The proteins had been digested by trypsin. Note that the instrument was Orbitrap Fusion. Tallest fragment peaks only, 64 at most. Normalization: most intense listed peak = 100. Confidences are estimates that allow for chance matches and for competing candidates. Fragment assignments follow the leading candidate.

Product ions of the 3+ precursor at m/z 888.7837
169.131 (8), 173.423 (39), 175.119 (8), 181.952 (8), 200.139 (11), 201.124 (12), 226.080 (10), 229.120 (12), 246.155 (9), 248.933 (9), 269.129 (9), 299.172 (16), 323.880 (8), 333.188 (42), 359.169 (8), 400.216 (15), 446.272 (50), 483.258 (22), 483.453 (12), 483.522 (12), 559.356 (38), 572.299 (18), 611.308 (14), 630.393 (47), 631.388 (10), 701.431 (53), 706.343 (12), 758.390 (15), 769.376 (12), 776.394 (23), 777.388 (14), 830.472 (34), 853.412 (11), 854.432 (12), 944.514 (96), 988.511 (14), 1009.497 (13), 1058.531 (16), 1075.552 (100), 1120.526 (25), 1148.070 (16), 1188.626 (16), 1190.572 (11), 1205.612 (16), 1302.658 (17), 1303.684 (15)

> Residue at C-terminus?
R = arginine.

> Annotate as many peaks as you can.
175.119 is y1, 246.155 is y2, 333.188 is y3, 446.272 is y4, 559.356 is y5, 630.393 is y6, 701.431 is y7, 830.472 is y8, 944.514 is y9, 1075.552 is y10, 299.172 is b3, 400.216 is b4, 572.299 is b6, 776.394 is b8, 1120.526 is b12, 1058.531 is y10-NH3, 1009.497 is y19-H2O²⁺, 483.258 is b5-H2O, 611.308 is b7-H2O, 758.390 is b8-H2O, 201.124 is internal LS, 229.120 is internal DL

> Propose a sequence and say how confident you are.
VAQTTAGFTGADLENLMNEAAILSAR
Confidence in the match: 99%